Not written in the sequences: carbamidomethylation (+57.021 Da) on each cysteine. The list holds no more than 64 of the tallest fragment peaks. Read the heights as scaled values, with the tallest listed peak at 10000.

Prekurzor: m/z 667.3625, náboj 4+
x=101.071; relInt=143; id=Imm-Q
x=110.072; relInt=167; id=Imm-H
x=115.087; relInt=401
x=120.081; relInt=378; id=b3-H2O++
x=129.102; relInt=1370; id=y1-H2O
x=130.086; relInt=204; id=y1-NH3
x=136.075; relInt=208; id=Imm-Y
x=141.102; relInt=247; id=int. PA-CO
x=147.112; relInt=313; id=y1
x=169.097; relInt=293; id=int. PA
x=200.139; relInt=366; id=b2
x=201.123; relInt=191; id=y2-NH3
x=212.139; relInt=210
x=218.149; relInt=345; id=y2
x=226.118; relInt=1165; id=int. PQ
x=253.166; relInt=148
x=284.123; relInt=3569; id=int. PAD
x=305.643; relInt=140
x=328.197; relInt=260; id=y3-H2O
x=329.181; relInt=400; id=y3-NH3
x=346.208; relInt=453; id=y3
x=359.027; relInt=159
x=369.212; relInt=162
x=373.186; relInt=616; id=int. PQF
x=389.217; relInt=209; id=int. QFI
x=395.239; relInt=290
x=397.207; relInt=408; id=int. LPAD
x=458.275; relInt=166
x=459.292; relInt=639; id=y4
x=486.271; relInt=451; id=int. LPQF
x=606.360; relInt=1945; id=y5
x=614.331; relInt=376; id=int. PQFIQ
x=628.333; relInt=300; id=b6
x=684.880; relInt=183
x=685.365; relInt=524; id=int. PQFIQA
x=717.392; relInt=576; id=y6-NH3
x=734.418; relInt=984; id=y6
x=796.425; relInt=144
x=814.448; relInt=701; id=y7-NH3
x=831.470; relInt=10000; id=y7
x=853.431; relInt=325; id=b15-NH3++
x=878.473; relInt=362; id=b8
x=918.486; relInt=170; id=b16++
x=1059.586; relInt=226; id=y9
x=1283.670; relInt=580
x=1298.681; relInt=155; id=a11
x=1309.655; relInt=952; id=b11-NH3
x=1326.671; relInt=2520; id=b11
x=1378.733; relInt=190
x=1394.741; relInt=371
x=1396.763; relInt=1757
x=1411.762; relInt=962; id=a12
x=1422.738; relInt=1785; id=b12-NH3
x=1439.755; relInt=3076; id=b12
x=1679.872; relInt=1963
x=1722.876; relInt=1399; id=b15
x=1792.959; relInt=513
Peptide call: AKGEEILHK[Carbamyl]YNLPADLPQFIQAK (confidence 85%)
Elemental formula: C122H192N32O35; Calculated mass: 2665.4228 Da; Matched intensity: 84%; Source protein: Nebulin (Neb, A0A571BF58); Species: Mus musculus; Measured neutral mass: 2665.421 Da; Order not fixed by the main ion series: A1-K2, G3-I6, L7-H8, K9-N11, P13-A14

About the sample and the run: Taxonomy: Mus musculus. The protein sample was treated with trypsin for digestion. Mass spectrometer used: Q Exactive.